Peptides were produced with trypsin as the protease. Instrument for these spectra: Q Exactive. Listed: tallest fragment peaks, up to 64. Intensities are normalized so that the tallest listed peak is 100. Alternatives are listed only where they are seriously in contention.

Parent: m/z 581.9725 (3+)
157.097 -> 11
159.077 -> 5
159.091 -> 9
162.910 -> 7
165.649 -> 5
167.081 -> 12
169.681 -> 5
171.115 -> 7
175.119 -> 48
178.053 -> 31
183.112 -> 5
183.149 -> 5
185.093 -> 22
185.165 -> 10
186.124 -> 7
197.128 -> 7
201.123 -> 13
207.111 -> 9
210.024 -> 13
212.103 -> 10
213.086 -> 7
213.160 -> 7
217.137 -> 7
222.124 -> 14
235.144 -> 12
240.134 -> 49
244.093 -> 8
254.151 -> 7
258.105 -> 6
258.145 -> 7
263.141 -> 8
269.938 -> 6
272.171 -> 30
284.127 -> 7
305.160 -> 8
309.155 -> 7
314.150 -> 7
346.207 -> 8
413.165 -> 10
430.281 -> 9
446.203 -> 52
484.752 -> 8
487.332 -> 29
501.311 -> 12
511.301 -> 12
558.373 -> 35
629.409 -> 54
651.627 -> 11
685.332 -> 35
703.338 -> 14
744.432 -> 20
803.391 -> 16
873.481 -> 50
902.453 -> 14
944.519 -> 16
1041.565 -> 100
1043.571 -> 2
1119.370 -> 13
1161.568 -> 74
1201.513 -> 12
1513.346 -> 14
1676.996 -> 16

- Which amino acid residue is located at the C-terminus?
  Lysine (K).

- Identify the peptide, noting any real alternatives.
  1) EKPSFNPAEDAAALRK (prob. 99%)

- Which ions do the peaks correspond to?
  y4 487.332; y5 558.373; y6 629.409; y7 744.432; y8 873.481; y9 944.519; y10 1041.565; b2 258.145; b6 703.338; b2-H2O 240.134; b6-H2O 685.332; int PAED 413.165; int PSFN 446.203

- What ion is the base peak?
  m/z 1041.565 is assigned as y10, that is, the last 10 residues (PAEDAAALRK), charge 1+.

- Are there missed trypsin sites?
  1 left uncut: after R15.

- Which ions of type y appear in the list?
  y4, y5, y6, y7, y8, y9 and y10.